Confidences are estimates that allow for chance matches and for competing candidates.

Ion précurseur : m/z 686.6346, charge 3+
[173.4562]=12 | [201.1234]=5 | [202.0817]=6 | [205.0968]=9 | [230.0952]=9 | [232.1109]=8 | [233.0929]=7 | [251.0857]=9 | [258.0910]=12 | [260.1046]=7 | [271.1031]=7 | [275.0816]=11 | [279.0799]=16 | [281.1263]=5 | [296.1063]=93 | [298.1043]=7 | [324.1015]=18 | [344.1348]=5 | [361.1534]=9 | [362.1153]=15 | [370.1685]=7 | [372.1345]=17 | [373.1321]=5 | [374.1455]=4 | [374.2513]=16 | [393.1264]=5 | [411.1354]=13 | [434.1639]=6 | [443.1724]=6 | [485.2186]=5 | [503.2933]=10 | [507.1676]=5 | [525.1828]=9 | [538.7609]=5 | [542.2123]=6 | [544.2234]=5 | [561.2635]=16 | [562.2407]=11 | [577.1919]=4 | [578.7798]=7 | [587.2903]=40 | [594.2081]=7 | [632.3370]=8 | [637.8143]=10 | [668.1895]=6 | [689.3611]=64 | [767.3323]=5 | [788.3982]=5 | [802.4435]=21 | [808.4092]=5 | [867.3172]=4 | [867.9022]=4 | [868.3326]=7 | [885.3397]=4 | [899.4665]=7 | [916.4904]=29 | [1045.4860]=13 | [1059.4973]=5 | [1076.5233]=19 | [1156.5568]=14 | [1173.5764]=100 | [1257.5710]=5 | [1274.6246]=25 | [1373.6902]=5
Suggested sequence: C(+57.02)YSNC(+57.02)VTPC(+57.02)NLGEEARK
Confidence: 99%
Modifications: carbamidomethylation on C1, carbamidomethylation on C5 and carbamidomethylation on C9
Calculated monoisotopic mass: 2056.8765 Da
Precursor mass error: +2.7 ppm
Taxon: Fusobacterium nucleatum
Residues the ladder does not order: C1-Y2, A15-K17
Assigned peaks:
1173.5764: y10+
296.1063: a2+
689.3611: y6+
587.2903: y10++
916.4904: y8+
1274.6246: y11+
802.4435: y7+
1076.5233: y9+
324.1015: b2+
372.1345: internal PC(+57.02)N
374.2513: y3+
362.1153: internal SNC(+57.02)
1156.5568: y10-NH3+
411.1354: b3+
258.0910: internal PC(+57.02)
275.0816: internal NC(+57.02)
503.2933: y4+
637.8143: y11++
230.0952: internal PC(+57.02)-CO
361.1534: internal C(+57.02)VT
525.1828: b4+
632.3370: y5+
578.7798: y10-NH3++
899.4665: y8-NH3+
668.1895: b5-NH3+
202.0817: internal SN
393.1264: b3-H2O+
1373.6902: y12+
1059.4973: y9-NH3+
507.1676: b4-H2O+
201.1234: internal VT
538.7609: y9++
485.2186: internal PC(+57.02)NL
867.3172: b7-H2O+
867.9022: y15++
885.3397: b7+

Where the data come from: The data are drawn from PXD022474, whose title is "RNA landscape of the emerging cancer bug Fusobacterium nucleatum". Species sampled: Fusobacterium nucleatum subsp. nucleatum ATCC 23726. Proteins alkylated, acetone precipitated and trypsin digested; peptides desalted and analysed by nano LC-MS/MS on an Orbitrap Fusion with PicoView ion source. Sample conditions: strain: ATCC 23726. The sample was digested using trypsin. Mass spectrometer Orbitrap Fusion, fragmentation HCD.